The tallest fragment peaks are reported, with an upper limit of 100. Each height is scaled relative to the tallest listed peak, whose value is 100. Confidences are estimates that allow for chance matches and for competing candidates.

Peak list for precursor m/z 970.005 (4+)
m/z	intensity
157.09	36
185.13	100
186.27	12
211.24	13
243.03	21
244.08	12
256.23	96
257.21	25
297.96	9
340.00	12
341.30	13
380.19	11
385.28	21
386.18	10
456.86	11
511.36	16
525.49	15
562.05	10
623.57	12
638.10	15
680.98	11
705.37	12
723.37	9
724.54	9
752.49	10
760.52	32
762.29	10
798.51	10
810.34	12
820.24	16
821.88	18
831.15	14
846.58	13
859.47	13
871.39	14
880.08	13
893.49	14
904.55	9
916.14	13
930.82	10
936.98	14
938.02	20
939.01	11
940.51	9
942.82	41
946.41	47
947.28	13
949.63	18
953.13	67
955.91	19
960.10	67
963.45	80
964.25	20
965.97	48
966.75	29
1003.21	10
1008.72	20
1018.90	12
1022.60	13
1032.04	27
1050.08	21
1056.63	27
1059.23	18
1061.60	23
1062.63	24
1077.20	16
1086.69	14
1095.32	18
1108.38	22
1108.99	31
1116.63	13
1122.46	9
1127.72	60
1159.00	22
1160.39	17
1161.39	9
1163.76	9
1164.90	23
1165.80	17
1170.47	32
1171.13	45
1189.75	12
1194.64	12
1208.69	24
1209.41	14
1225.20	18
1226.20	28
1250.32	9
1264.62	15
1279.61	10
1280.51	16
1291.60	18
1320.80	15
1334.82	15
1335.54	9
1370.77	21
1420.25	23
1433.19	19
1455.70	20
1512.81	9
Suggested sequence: IAALEGGTAALAVASGHAAEFLTLHALMQPGDEFIAANK
Match confidence: 90%
Intensity explained: 21% | From protein: O-acetylhomoserine aminocarboxypropyltransferase (KEC54_14375, A0AAX3W9S2) | Organism: Methylorubrum extorquens
Labelled peaks:
185.13: b2
256.23: b3
1127.72: y34+++
157.09: a2
1170.47: y35+++
1061.60: y10
1159.00: y21++ or b35+++
385.28: y4-H2O
1320.80: y12
1334.82: y25++
1189.75: y11

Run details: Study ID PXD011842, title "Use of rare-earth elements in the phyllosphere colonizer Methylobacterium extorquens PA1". The sample was prepared from Methylorubrum extorquens PA1. The sample was digested using trypsin. Spectra were recorded on Orbitrap Fusion using HCD fragmentation. MS2 resolution: low (0.5 m/z tolerance).